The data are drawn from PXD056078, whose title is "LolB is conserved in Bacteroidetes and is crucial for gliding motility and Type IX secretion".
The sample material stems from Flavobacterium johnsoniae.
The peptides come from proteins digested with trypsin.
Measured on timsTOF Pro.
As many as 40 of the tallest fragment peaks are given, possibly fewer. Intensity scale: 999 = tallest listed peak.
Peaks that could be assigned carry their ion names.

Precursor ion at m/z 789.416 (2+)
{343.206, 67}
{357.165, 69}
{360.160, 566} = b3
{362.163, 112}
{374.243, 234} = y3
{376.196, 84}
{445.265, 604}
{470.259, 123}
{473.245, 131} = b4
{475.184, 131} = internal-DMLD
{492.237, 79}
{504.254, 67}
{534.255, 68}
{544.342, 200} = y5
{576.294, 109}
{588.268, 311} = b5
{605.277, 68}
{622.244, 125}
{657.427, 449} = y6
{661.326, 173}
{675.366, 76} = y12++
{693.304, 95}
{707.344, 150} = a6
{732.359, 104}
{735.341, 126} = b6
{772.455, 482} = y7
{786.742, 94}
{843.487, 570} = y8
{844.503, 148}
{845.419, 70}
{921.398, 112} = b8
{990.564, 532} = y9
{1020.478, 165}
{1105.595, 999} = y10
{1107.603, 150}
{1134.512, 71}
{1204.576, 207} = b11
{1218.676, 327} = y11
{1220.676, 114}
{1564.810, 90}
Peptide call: IDMLDFADLVALNK
Match confidence: near certain
Calculated monoisotopic mass: 1576.8171 Da
Intensity explained: 66%
Backbone bonds with an ion: 9 of 13
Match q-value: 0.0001
Precursor neutral mass: 1576.817 Da